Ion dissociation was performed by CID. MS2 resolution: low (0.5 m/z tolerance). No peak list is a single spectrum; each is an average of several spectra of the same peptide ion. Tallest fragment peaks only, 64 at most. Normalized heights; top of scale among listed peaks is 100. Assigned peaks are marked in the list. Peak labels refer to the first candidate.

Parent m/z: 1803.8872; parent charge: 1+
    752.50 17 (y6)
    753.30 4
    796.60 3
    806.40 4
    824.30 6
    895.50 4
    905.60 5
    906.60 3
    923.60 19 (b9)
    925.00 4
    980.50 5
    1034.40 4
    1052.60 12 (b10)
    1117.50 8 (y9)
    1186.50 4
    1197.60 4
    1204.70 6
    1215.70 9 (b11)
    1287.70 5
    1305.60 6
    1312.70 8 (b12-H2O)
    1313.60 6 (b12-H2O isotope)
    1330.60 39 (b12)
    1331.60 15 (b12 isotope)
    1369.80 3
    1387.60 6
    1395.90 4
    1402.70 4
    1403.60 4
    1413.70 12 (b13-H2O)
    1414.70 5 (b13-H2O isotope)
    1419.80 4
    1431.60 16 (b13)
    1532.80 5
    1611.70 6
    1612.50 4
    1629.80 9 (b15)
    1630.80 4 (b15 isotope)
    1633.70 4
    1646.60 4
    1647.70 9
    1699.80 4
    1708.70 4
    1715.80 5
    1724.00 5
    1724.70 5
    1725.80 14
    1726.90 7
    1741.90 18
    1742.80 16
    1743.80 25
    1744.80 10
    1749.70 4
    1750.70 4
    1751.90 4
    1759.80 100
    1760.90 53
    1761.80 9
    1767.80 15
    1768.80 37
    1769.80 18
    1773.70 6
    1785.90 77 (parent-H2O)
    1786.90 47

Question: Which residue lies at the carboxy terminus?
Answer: R (arginine).

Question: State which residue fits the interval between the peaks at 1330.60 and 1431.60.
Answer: Observed difference: 101.00. Matching residue: threonine (T). Residue mass: 101.05.

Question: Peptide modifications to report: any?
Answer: Nope.

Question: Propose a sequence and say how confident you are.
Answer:
* GITINTSHVEYDTPTR | very high, 99%

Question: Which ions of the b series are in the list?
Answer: b9, b10, b11, b12, b13 and b15.

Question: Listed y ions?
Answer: y6 and y9.